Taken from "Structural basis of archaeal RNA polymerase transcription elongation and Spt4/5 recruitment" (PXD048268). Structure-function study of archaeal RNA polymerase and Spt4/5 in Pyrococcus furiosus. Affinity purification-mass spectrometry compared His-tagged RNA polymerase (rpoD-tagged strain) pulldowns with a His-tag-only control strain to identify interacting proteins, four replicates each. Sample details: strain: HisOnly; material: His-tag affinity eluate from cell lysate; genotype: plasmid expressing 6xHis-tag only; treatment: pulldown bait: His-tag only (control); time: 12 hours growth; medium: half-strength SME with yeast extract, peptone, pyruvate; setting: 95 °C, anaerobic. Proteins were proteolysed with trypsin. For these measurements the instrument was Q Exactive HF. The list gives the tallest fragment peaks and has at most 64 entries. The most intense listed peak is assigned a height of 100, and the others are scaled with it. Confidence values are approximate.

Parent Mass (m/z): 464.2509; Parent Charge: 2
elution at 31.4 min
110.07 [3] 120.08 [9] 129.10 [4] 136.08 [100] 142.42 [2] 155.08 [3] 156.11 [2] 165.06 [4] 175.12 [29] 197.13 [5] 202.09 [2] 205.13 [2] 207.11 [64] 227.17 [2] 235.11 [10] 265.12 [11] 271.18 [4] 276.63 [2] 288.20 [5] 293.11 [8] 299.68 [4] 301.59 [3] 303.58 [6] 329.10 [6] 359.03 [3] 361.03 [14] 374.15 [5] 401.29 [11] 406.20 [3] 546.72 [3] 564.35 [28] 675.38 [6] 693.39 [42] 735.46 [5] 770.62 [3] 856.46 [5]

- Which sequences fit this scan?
  AYEYLLR
Match confidence: near certain

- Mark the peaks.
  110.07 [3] [unassigned] 120.08 [9] [unassigned] 129.10 [4] [unassigned] 136.08 [100] [imm Y] 142.42 [2] [unassigned] 155.08 [3] [unassigned] 156.11 [2] [unassigned] 165.06 [4] [unassigned] 175.12 [29] [y1] 197.13 [5] [unassigned] 202.09 [2] [unassigned] 205.13 [2] [unassigned] 207.11 [64] [a2] 227.17 [2] [unassigned] 235.11 [10] [b2] 265.12 [11] [int. YE-CO] 271.18 [4] [y2-NH3] 276.63 [2] [unassigned] 288.20 [5] [y2] 293.11 [8] [int. YE] 299.68 [4] [unassigned] 301.59 [3] [unassigned] 303.58 [6] [unassigned] 329.10 [6] [unassigned] 359.03 [3] [unassigned] 361.03 [14] [unassigned] 374.15 [5] [unassigned] 401.29 [11] [y3] 406.20 [3] [int. EYL] 546.72 [3] [unassigned] 564.35 [28] [y4] 675.38 [6] [y5-H2O] 693.39 [42] [y5] 735.46 [5] [unassigned] 770.62 [3] [unassigned] 856.46 [5] [y6]

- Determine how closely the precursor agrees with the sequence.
  Compared with the calculated m/z (464.2504), the error amounts to +1.2 ppm.

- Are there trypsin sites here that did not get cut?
  No, none.

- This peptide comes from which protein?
  Amylopullulanase (PFDSM3638_09730, A0A5C0XRW8), residues 559 to 565; it is shared, with other genes numbering 2.

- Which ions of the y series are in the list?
  y1, y2, y3, y4, y5 and y6.